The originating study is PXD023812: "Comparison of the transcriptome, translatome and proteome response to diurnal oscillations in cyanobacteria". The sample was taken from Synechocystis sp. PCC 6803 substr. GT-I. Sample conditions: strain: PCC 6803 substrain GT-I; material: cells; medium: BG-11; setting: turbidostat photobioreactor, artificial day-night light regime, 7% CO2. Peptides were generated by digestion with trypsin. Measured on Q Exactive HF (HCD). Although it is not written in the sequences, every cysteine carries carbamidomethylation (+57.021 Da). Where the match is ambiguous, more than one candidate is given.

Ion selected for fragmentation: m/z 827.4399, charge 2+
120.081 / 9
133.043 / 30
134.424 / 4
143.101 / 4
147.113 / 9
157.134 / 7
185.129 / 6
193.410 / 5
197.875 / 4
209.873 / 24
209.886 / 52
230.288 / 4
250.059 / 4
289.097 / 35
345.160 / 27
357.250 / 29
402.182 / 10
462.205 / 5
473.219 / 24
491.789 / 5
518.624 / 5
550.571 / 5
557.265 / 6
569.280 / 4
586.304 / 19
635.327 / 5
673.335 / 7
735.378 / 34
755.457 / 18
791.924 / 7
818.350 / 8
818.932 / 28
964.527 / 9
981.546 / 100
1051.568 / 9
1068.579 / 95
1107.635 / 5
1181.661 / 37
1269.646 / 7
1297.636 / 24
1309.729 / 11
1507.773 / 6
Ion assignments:
mz,ion
147.113,y1 +K
357.250,y3 +PL
755.457,y6 +NRQ
981.546,y8 +PE
1068.579,y9 +S
1181.661,y10 +L
1309.729,y11 +Q
735.378,y12(2+) +C
791.924,y13(2+) +L
185.129,b2 +AL
345.160,b3 +C
473.219,b4 +Q
586.304,b5 +L
673.335,b6 +S
1297.636,b11
1507.773,b13 +PL
964.527,y8-NH3
569.280,b5-NH3
157.134,a2
1269.646,a11
818.932,precursor-NH3(2+)
289.097,internal CQ
402.182,internal LCQ
133.043,imm C(cam)
Rank 1: ALCQLSPENRQPLK
Estimated confidence: 99%
Mods: only the fixed ones | Calculated mass: 1652.8668 Da | Matched intensity: 78% | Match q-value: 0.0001 | Protein: Small ribosomal subunit protein uS9 (rpsI, P73293) | Precursor neutral mass: 1652.865 Da